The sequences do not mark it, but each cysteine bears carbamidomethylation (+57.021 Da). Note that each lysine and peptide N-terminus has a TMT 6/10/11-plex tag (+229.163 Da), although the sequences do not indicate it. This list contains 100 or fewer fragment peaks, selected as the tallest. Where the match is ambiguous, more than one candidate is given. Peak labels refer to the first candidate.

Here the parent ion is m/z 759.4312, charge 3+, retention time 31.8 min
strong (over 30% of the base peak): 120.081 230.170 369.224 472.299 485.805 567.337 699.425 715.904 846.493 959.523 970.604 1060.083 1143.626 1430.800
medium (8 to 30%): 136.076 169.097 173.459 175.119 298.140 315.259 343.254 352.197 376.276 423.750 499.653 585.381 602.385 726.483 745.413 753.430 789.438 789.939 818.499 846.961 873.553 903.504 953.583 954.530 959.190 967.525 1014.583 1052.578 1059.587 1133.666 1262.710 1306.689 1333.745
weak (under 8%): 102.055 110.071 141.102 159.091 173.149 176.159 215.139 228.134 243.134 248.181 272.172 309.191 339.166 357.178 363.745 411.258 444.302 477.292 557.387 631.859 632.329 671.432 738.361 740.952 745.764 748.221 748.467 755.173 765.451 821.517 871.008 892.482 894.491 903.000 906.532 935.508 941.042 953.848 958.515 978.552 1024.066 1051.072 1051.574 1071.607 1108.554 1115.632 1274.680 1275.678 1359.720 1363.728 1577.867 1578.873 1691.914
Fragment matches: 175.119 [y1] | 272.172 [y2] | 369.224 [y3] | 726.483 [y4] | 363.745 [y4++] | 873.553 [y5] | 970.604 [y6] | 485.805 [y6++] | 1133.666 [y7] | 567.337 [y7++] | 1262.710 [y8] | 631.859 [y8++] | 1333.745 [y9] | 1430.800 [y10] | 715.904 [y10++] | 1577.867 [y11] | 789.438 [y11++] | 1691.914 [y12] | 903.000 [y13++] | 967.525 [y14++] | 343.254 [b1] | 472.299 [b2] | 585.381 [b3] | 699.425 [b4] | 846.493 [b5] | 1014.583 [b7] | 1143.626 [b8] | 1306.689 [b9] | 954.530 [b12++] | 352.197 [y3-NH3] | 953.583 [y6-NH3] | 477.292 [y6-NH3++] | 894.491 [y13-NH3++] | 958.515 [y14-H2O++] | 315.259 [a1] | 444.302 [a2] | 557.387 [a3] | 671.432 [a4] | 818.499 [a5] | 1115.632 [a8] | 753.430 [precursor-H2O+++] | 141.102 [PA-CO internal] | 169.097 [PA internal] | 215.139 [EI-CO internal] | 228.134 [IN internal] | 243.134 [EI internal] | 298.140 [PAE internal] | 339.166 [EIN-H2O internal] | 357.178 [EIN internal] | 602.385 [PFK internal] | 765.451 [YPFK internal] | 102.055 [E immonium] | 120.081 [F immonium] | 136.076 [Y immonium] | 230.170 [intact tag] | 789.939 [y11++ M+1] | 903.504 [y13++ M+1] | 1578.873 [y11 M+1]
Sequence: IEINFPAEYPFKPPR
P(correct): 0.99
Other contenders: -
Modified residues: only the fixed ones
Monoisotopic mass: 2275.2771 Da
Mass error: -2.3 ppm
Explained intensity: 79%
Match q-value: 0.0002
Taxon: Homo sapiens
Measured neutral mass: 2275.272 Da
Probably co-isolated: CLELFSELAEDKENYKK/4 at m/z 758.92, with 376.276 [y1] | 632.329 [b3] | 745.413 [b4] | 892.482 [b5] | 1108.554 [b7]

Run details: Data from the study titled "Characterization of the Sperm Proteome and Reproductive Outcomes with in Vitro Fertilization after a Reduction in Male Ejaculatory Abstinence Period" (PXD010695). Taxonomy: Homo sapiens. Experimental condition: material: sperm from semen; clinical group: normal. Digestion enzyme: trypsin. Precursors were fragmented using HCD; instrument: Orbitrap Fusion.